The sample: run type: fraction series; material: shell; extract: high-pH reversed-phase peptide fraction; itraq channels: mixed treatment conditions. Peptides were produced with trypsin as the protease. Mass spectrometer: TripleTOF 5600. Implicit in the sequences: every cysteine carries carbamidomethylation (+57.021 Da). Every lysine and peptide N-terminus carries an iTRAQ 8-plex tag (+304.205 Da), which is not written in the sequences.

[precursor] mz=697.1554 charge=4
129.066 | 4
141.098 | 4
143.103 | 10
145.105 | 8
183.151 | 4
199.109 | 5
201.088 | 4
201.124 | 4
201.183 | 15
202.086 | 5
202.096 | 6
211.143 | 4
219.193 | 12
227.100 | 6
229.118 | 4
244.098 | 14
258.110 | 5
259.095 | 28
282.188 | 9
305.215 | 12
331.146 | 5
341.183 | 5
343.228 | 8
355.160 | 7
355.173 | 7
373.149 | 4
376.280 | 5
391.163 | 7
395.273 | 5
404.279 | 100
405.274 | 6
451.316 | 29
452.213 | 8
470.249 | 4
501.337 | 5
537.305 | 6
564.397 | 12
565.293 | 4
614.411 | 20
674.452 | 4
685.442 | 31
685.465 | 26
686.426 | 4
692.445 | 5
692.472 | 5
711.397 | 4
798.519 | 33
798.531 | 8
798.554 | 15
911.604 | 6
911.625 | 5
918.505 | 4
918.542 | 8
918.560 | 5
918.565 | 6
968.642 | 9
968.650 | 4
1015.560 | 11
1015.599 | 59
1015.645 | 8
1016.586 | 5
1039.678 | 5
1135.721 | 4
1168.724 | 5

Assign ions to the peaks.
int(GA)	129.066
int(PE-CO)	199.109
int(AE)	201.088
int(EV-CO)	201.124
int(PI)	211.143
int(PE)	227.100
int(EV)	229.118
int(EQ)	258.110
int(PEQ)	355.160
a1	376.280
int(DQF)	391.163
b1	404.279
y1	451.316
int(PPEQ)	452.213
b2	501.337
y2	564.397
int(PPEQL)	565.293
b3	614.411
y3-H2O	674.452
b4	685.465
y3	692.472
b5	798.531
b6	911.625
y5	918.560
b7	968.642
y6	1015.599
b8	1039.678
b9	1168.724

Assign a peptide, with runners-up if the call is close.
VPIALLGAEVDQFLPPEQLK
Estimated confidence: almost certain